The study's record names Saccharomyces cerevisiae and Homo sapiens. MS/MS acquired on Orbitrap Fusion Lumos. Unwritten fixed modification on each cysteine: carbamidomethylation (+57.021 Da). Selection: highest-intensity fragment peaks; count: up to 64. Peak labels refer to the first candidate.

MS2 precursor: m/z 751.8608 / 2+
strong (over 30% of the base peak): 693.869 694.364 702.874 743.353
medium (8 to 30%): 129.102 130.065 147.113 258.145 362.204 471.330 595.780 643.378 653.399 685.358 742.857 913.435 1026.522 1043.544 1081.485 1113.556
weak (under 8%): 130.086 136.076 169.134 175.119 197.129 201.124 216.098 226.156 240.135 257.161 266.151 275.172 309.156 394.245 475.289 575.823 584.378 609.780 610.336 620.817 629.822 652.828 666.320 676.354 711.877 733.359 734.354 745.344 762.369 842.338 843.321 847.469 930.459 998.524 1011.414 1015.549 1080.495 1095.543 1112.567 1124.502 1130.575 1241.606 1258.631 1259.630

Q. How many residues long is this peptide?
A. Its length is 13 residues.

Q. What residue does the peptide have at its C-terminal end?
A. Lysine, K.

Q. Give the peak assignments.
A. y_1+ +K = 147.11; y_2+ +Q = 275.17; y_3+ +S = 362.20; y_4+ +L = 475.29; y_6+ +PA = 643.38; y_8+ +GF = 847.47; y_10++ +FR = 575.82; y_1-H2O+ = 129.10; y_1-NH3+ = 130.09; y_2-H2O+ = 257.16; y_2-NH3+ = 258.15; y_11-H3PO4++ = 610.34; b_7-H3PO4+ = 762.37; b_7-H2O+ = 842.34; b_7-NH3+ = 843.32; b_9-H3PO4+ = 930.46; b_9-NH3+ = 1011.41; b_10-H3PO4+ = 1043.54; b_10-NH3+ = 1124.50; b_11-H3PO4+ = 1130.58; b_12-H3PO4+ = 1258.63; b_12-H3PO4++ = 629.82; prec-H3PO4++ = 702.87; prec-H2O++ = 742.86; prec-NH3++ = 743.35; b_12-H3PO4+ isotope = 1259.63

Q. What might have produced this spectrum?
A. QGS[+79.9663]FRGFPALSQK
Chance of being right: 99%